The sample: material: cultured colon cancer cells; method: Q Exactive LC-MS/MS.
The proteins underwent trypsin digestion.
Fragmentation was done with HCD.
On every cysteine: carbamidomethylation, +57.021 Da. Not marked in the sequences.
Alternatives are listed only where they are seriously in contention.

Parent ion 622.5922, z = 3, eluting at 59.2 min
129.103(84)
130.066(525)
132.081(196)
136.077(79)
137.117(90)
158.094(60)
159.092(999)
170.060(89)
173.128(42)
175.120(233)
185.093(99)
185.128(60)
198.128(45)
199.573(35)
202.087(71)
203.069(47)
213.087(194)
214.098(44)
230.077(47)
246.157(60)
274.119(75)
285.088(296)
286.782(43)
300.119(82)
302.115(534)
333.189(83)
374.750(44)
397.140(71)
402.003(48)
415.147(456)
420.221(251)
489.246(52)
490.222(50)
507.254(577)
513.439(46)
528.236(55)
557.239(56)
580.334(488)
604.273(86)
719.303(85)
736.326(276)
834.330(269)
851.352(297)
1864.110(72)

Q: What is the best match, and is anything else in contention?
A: WDLPDSDWDNDSSSAR
Probability: 0.99

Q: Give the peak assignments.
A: y1-NH3 (158.094), immonium W (159.092), y1 (175.120), PD-CO internal (185.093), DS internal (203.069), PD internal (213.087), DN internal (230.077), y2 (246.157), a2 (274.119), PDS internal (300.119), b2 (302.115), y3 (333.189), PDSD internal (415.147), y4 (420.221), y5-H2O (489.246), y5 (507.254), y6-H2O (604.273), y7-NH3 (719.303), y7 (736.326), y8-NH3 (834.330), y8 (851.352)

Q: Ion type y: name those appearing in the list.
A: y1, y2, y3, y4, y5, y7 and y8.

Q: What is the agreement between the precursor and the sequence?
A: theoretical_mz=622.5906; error=+2.6 ppm.